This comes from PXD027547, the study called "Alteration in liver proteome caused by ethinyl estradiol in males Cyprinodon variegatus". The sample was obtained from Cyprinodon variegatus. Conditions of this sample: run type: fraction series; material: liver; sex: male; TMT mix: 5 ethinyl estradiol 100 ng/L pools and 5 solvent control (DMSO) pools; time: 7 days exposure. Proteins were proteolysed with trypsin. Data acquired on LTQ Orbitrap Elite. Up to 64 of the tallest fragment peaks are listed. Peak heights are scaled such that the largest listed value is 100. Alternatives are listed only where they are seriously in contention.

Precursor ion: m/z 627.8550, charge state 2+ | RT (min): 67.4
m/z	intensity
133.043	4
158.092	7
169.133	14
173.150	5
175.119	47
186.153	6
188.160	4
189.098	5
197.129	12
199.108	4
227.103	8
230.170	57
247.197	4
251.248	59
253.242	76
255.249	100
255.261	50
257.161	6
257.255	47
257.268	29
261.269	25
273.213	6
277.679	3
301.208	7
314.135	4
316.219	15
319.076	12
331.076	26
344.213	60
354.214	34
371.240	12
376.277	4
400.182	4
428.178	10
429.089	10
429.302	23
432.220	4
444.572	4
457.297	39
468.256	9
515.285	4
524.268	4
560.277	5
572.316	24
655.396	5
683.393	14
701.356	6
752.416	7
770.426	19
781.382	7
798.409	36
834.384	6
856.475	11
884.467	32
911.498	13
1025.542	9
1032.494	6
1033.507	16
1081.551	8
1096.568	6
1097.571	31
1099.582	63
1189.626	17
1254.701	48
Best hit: (tmt)-NLPESNPVR
Confidence in the match: 99%
Precursor error: +1.9 ppm
Share of listed intensity explained: 44%
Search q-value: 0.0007
Protein's organism: Cyprinodon variegatus
Observed mass: 1253.695 Da
Specificity: one end was not made by the enzyme
Ions assigned:
y1-NH3	158.092
y1	175.119
cleaved tag	230.170
y2-NH3	257.161
int(PES)	314.135
a1	316.219
b1	344.213
y3-NH3	354.214
y3	371.240
int(PESN)	428.178
a2	429.302
b2	457.297
y4-NH3	468.256
y5	572.316
a4	655.396
b4	683.393
y6	701.356
b5-H2O	752.416
b5	770.426
y7-NH3	781.382
y7	798.409
a6	856.475
b6	884.467
y8	911.498
parent	1254.701